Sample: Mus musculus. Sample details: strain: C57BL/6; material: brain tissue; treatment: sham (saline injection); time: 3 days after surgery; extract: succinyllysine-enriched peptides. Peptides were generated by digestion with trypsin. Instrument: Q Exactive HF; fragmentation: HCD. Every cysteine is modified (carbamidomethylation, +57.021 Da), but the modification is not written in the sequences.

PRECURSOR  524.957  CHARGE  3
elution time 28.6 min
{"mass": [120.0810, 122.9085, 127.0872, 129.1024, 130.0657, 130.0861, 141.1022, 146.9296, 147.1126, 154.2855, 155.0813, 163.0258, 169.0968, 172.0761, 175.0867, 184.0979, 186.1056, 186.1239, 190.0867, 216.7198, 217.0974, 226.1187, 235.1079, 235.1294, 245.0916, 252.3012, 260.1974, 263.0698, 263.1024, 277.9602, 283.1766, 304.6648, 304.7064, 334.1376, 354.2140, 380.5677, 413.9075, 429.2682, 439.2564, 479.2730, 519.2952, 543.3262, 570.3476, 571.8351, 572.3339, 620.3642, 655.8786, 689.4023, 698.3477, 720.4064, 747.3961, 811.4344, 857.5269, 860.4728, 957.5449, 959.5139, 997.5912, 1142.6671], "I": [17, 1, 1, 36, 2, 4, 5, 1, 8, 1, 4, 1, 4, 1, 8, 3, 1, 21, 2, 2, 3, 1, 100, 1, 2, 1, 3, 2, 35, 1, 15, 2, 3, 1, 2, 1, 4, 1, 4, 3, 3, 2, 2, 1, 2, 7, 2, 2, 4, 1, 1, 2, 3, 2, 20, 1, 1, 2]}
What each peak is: {"147.1126": "y1 +K", "260.1974": "y2 +I", "519.2952": "y4 +CV", "747.3961": "y5 +K(+100.02)", "957.5449": "y7 +PL", "479.2730": "y7++", "543.3262": "y8++ +K", "1142.6671": "y9 +G", "571.8351": "y9++", "620.3642": "y10++ +P", "413.9075": "y10+++", "655.8786": "y11++ +A", "263.1024": "b2 +DF", "334.1376": "b3 +A", "129.1024": "y1-H2O", "130.0861": "y1-NH3", "245.0916": "b2-H2O", "235.1079": "a2", "127.0872": "PG-CO internal", "141.1022": "AP-CO internal", "155.0813": "PG internal", "169.0968": "AP internal", "186.1239": "GK internal", "226.1187": "APG internal", "283.1766": "PGK internal", "354.2140": "APGK internal", "439.2564": "PLK(+100.02) internal", "811.4344": "PLK(+100.02)CVI internal", "120.0810": "immonium F", "572.3339": "y9++ iso1"}
ID: DFAPGKPLK(+100.02)CVIK
Reliability: highly likely
Other contenders: DFAPGK(+100.02)PLKCVIK [less likely]
Chemical formula: C72H117N17O20S | Calculated mass: 1571.8382 Da | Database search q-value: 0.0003 | Protein match: Aconitate hydratase, mitochondrial (Aco2, Q99KI0) | Protein positions: 731-743 | Species: Mus musculus | Order taken from the database: D1-F2, P7-L8, C10-V11